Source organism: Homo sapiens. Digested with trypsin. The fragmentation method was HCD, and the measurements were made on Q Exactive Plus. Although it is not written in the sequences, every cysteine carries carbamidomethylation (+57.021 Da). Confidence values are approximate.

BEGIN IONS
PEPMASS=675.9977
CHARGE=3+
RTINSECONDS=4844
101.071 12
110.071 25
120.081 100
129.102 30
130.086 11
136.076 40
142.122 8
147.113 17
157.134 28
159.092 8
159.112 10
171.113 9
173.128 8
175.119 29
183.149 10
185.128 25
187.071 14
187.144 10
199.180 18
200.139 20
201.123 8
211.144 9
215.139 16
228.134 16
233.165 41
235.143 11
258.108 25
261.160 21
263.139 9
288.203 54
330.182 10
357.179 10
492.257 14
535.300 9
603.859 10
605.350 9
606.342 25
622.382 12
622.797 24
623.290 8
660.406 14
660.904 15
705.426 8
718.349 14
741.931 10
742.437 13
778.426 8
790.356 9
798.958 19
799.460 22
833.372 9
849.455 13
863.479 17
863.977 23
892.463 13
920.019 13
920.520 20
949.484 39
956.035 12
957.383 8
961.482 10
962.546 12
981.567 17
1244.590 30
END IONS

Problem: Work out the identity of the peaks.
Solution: imm(F) = 120.081; imm(W) = 159.092; y1 = 175.119; a2 = 233.165; b2 = 261.160; y2 = 288.203; b3-H2O = 330.182; y10++ = 622.797; y5 = 718.349; y13++ = 790.356; y6 = 833.372; y7 = 961.482; y10 = 1244.590

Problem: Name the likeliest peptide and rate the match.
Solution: IFSVMGFPADKDWEDIR
Posterior probability: 99%

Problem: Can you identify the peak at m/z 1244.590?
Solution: The peak at m/z 1244.590 belongs to y10, i.e. the last 10 residues (PADKDWEDIR), charge 1+.

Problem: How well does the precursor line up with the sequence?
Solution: From the calculated m/z, 675.9961, an error of +2.3 ppm follows.